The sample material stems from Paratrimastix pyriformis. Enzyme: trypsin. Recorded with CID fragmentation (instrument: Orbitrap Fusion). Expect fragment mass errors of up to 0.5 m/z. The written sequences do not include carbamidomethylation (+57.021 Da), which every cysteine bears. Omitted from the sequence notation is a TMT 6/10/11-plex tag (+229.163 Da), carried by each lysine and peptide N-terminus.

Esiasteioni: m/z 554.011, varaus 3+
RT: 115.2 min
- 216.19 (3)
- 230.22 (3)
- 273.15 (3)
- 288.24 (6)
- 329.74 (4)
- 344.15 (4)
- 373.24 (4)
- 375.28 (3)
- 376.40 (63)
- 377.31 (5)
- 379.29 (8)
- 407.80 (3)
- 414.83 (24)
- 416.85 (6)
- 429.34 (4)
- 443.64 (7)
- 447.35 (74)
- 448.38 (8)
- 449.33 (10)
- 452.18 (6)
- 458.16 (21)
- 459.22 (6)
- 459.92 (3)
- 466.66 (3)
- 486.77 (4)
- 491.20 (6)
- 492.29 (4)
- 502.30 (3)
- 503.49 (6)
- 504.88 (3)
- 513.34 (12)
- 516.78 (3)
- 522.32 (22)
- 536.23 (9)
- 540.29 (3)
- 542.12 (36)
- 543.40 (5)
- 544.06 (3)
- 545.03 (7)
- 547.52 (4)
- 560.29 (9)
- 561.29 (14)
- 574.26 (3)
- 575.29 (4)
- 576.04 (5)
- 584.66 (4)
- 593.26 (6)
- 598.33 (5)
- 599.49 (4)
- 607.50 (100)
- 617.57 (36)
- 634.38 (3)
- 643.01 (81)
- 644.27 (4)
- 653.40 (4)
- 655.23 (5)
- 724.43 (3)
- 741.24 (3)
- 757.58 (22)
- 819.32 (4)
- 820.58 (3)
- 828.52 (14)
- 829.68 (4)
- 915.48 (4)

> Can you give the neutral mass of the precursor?
Result 1659.011 Da; calc: (m/z − 1.00728) × 3.

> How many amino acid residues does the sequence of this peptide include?
Its length is 12 residues.

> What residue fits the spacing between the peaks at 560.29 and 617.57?
Observed 57.28, residue mass 57.02, matched to glycine (G).

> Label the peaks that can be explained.
643.01 b11++, 447.35 y2, 376.40 y1, 617.57 y4, 414.83 b6++, 522.32 b8++, 757.58 b5, 458.16 b7++, 828.52 b6, 561.29 b3, 513.34 b8-H2O++, 449.33 b7-H2O++, 560.29 y3, 416.85 y6++, 377.31 y1 13C, 915.48 b7, 829.68 b6 13C

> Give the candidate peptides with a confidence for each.
AFLPVASQGLAK (very high, 99%)

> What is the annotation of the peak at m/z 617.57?
At m/z 617.57: y4, corresponding to the last 4 residues (GLAK), charge 1+.